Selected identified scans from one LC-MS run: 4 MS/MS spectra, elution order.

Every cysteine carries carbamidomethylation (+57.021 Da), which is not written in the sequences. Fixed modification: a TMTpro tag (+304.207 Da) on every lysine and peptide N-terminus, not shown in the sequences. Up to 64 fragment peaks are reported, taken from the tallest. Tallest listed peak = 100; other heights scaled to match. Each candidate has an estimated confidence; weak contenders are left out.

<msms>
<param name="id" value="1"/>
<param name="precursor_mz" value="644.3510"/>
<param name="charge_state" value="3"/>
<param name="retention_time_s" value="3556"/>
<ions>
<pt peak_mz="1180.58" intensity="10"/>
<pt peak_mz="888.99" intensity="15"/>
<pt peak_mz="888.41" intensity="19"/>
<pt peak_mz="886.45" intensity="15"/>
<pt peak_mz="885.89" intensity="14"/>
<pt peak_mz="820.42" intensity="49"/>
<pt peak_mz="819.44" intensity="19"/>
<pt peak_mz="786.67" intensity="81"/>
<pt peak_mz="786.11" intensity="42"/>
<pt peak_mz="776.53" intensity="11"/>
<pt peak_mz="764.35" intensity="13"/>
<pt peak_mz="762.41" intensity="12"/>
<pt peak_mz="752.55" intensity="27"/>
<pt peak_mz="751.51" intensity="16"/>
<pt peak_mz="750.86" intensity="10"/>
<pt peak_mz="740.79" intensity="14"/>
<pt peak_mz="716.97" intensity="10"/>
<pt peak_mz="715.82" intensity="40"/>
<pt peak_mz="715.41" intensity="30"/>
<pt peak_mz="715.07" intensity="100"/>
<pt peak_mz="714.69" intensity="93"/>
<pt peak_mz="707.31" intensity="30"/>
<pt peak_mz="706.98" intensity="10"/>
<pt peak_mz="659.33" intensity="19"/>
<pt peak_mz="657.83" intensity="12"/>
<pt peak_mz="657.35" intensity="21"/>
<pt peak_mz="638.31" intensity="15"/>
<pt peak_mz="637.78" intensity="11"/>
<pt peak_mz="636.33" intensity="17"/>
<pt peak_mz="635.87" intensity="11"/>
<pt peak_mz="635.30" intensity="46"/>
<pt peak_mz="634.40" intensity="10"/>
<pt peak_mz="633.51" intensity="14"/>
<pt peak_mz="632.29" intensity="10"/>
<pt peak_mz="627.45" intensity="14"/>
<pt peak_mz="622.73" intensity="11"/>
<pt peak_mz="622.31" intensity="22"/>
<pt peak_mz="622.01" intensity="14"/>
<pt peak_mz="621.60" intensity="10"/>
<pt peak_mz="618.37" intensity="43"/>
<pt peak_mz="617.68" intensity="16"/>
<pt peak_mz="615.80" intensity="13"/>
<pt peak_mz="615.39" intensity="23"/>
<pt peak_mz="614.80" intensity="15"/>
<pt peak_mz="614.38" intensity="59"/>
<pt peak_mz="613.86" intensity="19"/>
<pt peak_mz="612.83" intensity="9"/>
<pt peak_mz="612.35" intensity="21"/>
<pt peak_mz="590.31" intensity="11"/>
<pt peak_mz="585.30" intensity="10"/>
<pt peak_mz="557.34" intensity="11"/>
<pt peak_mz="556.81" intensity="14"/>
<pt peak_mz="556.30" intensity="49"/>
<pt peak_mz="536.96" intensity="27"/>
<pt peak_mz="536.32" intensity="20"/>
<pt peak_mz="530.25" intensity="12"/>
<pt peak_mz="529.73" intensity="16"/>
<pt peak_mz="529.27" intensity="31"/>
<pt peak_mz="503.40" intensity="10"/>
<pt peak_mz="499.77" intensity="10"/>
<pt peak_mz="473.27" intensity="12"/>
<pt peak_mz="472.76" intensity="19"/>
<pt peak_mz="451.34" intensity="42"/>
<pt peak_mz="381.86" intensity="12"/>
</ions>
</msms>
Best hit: VVN[+0.9840]SDISCHYK - fairly confident, 90%
Molecular formula: C72[13C]14H137N17[15N]4O26S
Share of listed intensity explained: 33%
Order taken from the database: S7-C8
Ions assigned:
- y(1), 451.34
- y(5)²⁺, 499.77
- b(2), 503.40
- y(6)²⁺, 556.30
- a(3), 590.31
- y(7)²⁺, 613.86
- y(2), 614.38
- b(3), 618.37
- y(8)²⁺, 657.35
- b(9)²⁺, 659.33
- y(9)²⁺, 715.07
- b(10)²⁺, 740.79
- y(3), 751.51
- y(10)²⁺, 764.35
- b(5), 820.42
- b(8), 1180.58

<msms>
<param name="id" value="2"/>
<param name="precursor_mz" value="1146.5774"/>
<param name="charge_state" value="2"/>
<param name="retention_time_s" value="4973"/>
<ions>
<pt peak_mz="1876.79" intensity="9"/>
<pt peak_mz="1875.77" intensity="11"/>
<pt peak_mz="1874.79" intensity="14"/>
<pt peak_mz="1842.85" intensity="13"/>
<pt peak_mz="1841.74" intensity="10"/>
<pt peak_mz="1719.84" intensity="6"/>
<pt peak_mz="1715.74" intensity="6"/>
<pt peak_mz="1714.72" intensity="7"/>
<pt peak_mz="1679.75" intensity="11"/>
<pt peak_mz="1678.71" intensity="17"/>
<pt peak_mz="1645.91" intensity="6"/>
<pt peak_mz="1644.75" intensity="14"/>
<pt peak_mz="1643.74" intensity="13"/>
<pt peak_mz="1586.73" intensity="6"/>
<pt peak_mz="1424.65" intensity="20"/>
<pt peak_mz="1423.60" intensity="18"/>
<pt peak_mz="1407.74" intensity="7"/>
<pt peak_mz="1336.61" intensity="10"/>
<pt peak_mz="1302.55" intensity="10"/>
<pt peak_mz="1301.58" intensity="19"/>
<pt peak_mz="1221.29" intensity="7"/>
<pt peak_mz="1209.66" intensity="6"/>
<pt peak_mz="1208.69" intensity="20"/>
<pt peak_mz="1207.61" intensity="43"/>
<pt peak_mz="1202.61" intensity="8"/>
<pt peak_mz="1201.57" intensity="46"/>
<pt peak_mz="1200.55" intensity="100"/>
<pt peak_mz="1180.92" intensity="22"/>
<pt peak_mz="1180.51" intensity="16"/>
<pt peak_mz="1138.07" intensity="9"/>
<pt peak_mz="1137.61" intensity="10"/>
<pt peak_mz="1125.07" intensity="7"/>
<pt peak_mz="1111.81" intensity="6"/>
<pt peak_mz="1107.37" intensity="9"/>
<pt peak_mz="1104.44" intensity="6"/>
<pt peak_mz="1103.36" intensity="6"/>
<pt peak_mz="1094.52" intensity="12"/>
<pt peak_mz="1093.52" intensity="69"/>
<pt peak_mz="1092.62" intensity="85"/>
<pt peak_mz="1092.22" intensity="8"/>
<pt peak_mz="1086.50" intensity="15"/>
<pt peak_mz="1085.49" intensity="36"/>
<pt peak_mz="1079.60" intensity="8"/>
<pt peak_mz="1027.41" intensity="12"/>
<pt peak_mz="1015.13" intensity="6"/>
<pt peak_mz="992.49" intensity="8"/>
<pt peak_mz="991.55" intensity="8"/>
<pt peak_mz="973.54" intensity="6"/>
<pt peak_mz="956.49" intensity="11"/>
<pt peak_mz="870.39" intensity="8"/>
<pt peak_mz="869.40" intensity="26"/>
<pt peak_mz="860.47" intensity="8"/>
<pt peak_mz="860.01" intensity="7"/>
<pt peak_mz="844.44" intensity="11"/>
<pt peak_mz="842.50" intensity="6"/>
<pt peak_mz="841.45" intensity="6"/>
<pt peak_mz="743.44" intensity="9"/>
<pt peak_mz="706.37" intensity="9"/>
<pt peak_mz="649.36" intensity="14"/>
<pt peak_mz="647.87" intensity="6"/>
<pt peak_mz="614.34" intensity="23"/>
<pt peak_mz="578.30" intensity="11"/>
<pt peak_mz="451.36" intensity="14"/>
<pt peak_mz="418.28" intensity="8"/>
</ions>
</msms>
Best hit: LCAGYSEN[+0.9840]TFTEYK - confident, 99%
Molecular formula: C90[13C]14H156N18[15N]4O33S
Share of listed intensity explained: 77%
Organism: Macaca mulatta
Order taken from the database: none
Ions assigned:
- b(1), 418.28
- y(1), 451.36
- b(2), 578.30
- y(2), 614.34
- b(3), 649.36
- b(4), 706.37
- y(3), 743.44
- a(5), 841.45
- y(4), 844.44
- b(5), 869.40
- b(5)+i, 870.39
- b(6), 956.49
- y(5)-H2O, 973.54
- y(5), 991.55
- b(7), 1085.49
- b(7)+i, 1086.50
- y(6), 1092.62
- y(6)+i, 1093.52
- parent-H2O²⁺, 1137.61
- b(8), 1200.55
- b(8)+i, 1201.57
- y(7), 1207.61
- y(7)+i, 1208.69
- b(9), 1301.58
- b(9)+i, 1302.55
- y(8), 1336.61
- y(9), 1423.60
- y(10), 1586.73
- y(11), 1643.74
- y(11)+i, 1644.75
- b(12), 1678.71
- b(12)+i, 1679.75
- y(12), 1714.72
- y(12)+i, 1715.74
- b(13), 1841.74
- b(13)+i, 1842.85
- y(13), 1874.79
- y(13)+i, 1875.77

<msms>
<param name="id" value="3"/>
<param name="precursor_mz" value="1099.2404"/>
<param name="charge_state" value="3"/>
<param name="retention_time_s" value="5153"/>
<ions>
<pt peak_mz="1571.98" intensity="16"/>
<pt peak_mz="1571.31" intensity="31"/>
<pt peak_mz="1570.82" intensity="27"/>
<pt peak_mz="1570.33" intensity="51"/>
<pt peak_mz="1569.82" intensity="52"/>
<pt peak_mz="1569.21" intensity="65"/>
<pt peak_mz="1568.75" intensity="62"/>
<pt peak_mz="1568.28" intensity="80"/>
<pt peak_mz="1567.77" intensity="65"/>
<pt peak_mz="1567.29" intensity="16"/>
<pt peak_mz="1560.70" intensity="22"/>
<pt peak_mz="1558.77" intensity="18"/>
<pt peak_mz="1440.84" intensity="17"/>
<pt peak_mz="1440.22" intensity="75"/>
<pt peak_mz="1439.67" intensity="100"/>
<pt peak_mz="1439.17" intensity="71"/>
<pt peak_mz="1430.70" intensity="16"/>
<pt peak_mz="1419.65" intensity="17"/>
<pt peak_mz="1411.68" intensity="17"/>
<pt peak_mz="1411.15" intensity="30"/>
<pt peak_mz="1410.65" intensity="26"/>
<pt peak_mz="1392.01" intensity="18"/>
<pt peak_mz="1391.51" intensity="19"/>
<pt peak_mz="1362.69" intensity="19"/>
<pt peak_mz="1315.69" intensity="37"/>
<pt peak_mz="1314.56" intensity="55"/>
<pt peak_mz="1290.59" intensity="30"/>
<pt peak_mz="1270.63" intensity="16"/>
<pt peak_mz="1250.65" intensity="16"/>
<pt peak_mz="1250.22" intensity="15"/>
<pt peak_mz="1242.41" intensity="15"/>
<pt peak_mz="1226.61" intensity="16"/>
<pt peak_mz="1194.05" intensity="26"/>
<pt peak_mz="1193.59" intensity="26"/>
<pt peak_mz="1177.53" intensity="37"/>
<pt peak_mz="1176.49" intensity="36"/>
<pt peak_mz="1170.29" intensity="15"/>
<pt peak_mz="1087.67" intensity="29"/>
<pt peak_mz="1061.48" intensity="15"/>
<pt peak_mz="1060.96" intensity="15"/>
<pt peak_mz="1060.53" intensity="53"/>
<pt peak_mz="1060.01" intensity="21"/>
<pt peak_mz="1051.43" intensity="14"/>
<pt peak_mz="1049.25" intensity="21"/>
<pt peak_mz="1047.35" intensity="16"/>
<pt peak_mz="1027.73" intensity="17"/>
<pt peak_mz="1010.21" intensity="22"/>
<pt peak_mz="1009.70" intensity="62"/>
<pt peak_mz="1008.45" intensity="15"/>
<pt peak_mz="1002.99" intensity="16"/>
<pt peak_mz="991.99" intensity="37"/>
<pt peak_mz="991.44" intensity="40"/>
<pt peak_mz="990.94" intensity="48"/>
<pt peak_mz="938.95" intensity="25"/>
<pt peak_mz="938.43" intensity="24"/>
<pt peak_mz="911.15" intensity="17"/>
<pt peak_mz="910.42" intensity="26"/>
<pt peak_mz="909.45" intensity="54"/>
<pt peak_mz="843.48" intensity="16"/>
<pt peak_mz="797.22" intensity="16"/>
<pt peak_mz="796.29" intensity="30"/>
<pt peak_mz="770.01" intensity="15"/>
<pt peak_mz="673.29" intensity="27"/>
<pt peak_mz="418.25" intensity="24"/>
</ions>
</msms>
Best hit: IGPPSSPSATDKEENPAVLAENCFR isolated at M+1 - confident, 99%
Molecular formula: C130[13C]14H230N34[15N]4O47S
Share of listed intensity explained: 36%
Order taken from the database: P3-S6, P7-D11, K12-E13, P16-A17, A20-F24
Ions assigned:
- b(1), 418.25
- y(6), 796.29
- y(6)+i, 797.22
- b(6), 843.48
- y(7), 909.45
- y(7)+i, 910.42
- b(13)²⁺, 938.95
- y(14)²⁺, 990.94
- b(14)²⁺, 1002.99
- y(8), 1008.45
- b(15)²⁺, 1060.53
- y(10), 1176.49
- b(18)²⁺, 1194.05
- y(19)²⁺, 1226.61
- b(19)²⁺, 1250.65
- y(11), 1290.59
- b(11), 1314.56
- b(11)+i, 1315.69
- y(23)²⁺, 1411.15
- y(12), 1419.65
- y(24)²⁺, 1439.67
- b(24)²⁺, 1560.70

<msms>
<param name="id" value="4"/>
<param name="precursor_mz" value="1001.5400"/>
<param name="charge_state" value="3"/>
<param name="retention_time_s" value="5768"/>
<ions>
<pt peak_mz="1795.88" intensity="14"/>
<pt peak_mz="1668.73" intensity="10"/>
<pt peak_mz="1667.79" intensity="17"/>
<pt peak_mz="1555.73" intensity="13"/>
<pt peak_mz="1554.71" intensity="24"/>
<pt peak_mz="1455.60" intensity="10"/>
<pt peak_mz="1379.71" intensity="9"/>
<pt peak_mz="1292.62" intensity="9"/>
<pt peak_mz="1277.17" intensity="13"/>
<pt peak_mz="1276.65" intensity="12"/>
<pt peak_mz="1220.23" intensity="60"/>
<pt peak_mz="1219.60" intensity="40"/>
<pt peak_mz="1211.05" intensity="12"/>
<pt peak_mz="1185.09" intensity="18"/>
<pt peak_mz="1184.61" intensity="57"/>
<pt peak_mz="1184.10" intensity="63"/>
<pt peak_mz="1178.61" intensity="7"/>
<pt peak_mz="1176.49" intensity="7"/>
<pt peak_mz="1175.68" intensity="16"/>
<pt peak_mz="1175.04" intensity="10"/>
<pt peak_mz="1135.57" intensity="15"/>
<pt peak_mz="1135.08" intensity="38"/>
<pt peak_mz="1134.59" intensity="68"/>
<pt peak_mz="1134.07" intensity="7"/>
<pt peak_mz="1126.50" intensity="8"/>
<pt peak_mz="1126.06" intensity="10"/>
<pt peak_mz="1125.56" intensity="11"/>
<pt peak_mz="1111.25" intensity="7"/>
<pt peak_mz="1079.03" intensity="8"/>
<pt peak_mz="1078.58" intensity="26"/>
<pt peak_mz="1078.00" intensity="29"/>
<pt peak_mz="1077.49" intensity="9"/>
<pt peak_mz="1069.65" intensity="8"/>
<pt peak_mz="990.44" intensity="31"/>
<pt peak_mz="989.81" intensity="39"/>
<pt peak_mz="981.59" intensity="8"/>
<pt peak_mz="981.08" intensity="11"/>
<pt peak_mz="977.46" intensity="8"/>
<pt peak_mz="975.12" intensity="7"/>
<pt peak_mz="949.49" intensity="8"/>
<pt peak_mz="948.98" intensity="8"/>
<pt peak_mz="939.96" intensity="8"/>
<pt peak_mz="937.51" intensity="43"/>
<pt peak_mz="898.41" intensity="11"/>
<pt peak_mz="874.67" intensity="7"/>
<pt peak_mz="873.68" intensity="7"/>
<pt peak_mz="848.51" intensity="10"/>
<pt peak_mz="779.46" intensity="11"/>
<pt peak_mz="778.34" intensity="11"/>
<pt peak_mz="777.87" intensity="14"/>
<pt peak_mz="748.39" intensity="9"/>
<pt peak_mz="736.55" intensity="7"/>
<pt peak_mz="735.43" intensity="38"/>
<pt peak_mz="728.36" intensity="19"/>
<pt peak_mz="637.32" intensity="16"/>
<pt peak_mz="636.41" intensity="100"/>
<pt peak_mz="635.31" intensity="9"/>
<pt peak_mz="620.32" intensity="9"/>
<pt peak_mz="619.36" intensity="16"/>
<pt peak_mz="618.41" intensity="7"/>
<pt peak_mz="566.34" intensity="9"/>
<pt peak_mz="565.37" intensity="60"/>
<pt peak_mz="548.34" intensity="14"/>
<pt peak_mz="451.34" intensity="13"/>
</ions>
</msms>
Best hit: GR[+0.9840]TQGGSQTNYVLQTEELVANK - fairly confident, 90%
Molecular formula: C116[13C]14H214N32[15N]4O44
Share of listed intensity explained: 59%
Order taken from the database: G1-Q4, G5-S7
Ions assigned:
- y(1), 451.34
- y(2)-NH3, 548.34
- y(2), 565.37
- y(2)+i, 566.34
- y(3)-H2O, 618.41
- y(3)-NH3, 619.36
- y(3), 636.41
- y(3)+i, 637.32
- b(11)²⁺, 728.36
- y(4), 735.43
- y(4)+i, 736.55
- b(4), 748.39
- b(12)²⁺, 777.87
- y(5), 848.51
- b(14)²⁺, 898.41
- b(15)-H2O²⁺, 939.96
- b(15)²⁺, 948.98
- b(7), 949.49
- y(6), 977.46
- b(8), 1077.49
- b(17)²⁺, 1078.00
- b(18)-H2O²⁺, 1125.56
- b(18)²⁺, 1134.59
- b(19)-H2O²⁺, 1175.04
- b(9), 1178.61
- b(19)²⁺, 1184.10
- b(20)-NH3²⁺ or b(20)-H2O²⁺, 1211.05
- b(20)²⁺, 1219.60
- b(21)²⁺, 1276.65
- b(10), 1292.62
- b(11), 1455.60
- b(12), 1554.71
- b(12)+i, 1555.73
- b(13), 1667.79
- b(13)+i, 1668.73
- b(14), 1795.88

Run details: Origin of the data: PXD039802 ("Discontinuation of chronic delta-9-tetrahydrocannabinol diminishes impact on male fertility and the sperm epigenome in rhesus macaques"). The sample was obtained from Macaca mulatta. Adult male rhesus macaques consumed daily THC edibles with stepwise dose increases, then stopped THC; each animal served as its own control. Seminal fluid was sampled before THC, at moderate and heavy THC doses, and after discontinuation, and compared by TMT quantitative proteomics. Sample details: run type: fraction series; material: seminal fluid; mixed conditions: pre-THC, moderate THC, heavy THC and post-discontinuation samples plus pooled reference. The peptides come from proteins digested with trypsin. Data were collected on Orbitrap Fusion. Fragment tolerance: 0.5 m/z.